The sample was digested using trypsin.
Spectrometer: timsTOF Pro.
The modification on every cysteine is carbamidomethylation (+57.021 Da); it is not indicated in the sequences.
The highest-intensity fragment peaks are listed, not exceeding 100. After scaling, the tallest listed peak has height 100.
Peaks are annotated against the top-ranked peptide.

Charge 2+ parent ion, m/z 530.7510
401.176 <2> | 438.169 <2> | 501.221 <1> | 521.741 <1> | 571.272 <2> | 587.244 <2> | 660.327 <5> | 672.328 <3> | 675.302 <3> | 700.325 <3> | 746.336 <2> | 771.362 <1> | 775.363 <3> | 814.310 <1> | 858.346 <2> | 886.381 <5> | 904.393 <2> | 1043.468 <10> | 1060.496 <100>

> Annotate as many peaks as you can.
401.176 is b3; 521.741 is precursor-H2O++; 587.244 is b5; 660.327 is y6; 672.328 is a6; 700.325 is b6; 771.362 is b7; 775.363 is y7; 886.381 is b8; 904.393 is y8; 1060.496 is precursor

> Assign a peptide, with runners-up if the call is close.
REDEGLADR [99%]